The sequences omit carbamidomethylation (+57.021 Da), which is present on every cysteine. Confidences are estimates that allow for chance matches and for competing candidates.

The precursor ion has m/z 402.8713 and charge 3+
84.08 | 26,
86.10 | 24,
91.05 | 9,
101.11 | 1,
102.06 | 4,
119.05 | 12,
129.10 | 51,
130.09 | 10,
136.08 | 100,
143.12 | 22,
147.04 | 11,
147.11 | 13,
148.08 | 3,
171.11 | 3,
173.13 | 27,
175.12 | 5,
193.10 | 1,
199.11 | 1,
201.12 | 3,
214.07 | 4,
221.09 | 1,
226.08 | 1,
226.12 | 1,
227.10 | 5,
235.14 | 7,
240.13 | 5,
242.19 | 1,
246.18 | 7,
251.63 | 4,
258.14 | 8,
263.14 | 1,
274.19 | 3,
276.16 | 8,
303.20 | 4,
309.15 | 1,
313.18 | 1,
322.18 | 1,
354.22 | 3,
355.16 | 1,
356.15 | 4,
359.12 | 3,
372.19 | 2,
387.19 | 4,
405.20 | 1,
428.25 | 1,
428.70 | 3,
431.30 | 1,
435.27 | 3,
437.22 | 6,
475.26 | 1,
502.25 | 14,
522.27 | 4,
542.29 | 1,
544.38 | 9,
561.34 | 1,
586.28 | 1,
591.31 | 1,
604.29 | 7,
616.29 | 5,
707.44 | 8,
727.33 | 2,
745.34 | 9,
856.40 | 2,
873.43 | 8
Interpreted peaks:
84.08  immonium K-NH3
86.10  immonium L/I
101.11  immonium K
102.06  immonium E
129.10  y1-H2O
130.09  y1-NH3
136.08  immonium Y
143.12  int. GI-CO
147.11  y1
171.11  int. GI
193.10  a2
199.11  int. PE-CO
221.09  b2
227.10  int. PE
242.19  int. IK
251.63  y4++
258.14  y2-H2O
276.16  y2
356.15  int. PEE
372.19  int. KEN
387.19  y3-H2O
405.20  y3
428.25  int. GIKE
428.70  y7-NH3++
437.22  y7++
502.25  y4
522.27  y9++
591.31  b5
616.29  y5
727.33  y6-H2O
745.34  y6
856.40  y7-NH3
873.43  y7
Leading candidate: YGIKENPEEK
Probability: 99%
Chemical formula: C53H83N13O19
Protein: EF-hand domain-containing protein (DPMN_051188, A0A9D4CHF6)
Order taken from the database: none

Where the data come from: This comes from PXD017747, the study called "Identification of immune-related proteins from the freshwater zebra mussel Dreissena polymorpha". Material from Dreissena polymorpha was analysed. The protease used was trypsin. The instrument in this experiment was Q Exactive HF.